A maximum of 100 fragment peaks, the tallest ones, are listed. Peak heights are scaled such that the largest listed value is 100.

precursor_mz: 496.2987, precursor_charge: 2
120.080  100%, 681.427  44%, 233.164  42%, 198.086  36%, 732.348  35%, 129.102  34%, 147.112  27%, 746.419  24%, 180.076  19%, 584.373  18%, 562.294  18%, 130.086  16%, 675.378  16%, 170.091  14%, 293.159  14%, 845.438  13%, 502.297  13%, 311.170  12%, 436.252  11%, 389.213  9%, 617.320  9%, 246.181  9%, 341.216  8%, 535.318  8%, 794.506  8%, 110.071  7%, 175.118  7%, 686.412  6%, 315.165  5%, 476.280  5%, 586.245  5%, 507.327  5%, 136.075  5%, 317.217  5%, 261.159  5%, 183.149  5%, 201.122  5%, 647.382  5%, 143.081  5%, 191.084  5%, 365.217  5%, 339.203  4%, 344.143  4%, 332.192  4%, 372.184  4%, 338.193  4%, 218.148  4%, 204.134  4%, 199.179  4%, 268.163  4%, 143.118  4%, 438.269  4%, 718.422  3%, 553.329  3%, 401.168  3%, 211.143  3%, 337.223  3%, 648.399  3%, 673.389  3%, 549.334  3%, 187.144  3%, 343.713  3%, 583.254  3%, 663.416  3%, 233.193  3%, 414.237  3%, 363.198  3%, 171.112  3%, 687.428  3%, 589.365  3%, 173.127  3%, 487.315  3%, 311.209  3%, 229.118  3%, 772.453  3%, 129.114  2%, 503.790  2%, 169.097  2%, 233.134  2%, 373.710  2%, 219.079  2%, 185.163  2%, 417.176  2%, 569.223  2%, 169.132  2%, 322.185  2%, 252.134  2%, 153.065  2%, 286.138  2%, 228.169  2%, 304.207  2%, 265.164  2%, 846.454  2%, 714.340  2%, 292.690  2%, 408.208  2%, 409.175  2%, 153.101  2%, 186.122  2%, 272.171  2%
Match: QS(-h2o)LPPGLAVK (0.90)
Modified residues: dehydration on S2
Molecular formula: C46H78N12O12
Precursor mass error: -3.4 ppm
Intensity explained: 47%
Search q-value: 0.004
Source protein: Large ribosomal subunit protein eL38 (RPL38, P63173)
Position in protein: 58-67
Neutral mass: 990.583 Da
Ions assigned: [(129.102, "y1-H2O"), (130.086, "y1-NH3"), (147.112, "y1"), (170.091, "a2"), (180.076, "b2-H2O"), (198.086, "b2"), (228.169, "y2-H2O"), (246.181, "y2"), (252.134, "internal PPG"), (268.163, "internal PGL"), (292.690, "y6++"), (293.159, "b3-H2O"), (311.170, "b3"), (317.217, "y3"), (339.203, "internal PGLA"), (341.216, "y7++"), (365.217, "internal LPPG"), (436.252, "internal PPGLA"), (438.269, "internal PGLAV"), (487.315, "y5"), (535.318, "internal PPGLAV"), (562.294, "b6"), (584.373, "y6"), (647.382, "a7"), (675.378, "b7"), (681.427, "y7"), (718.422, "a8"), (746.419, "b8"), (794.506, "y8")]

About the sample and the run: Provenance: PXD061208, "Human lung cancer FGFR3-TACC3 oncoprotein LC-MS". Source species: Homo sapiens. Conditions of this sample: strain: A549; material: cell lysate immunoprecipitate; extract: anti-FLAG immunoprecipitation. Protein cleavage by trypsin. Note that the data were acquired on Orbitrap Exploris 480 with HCD fragmentation.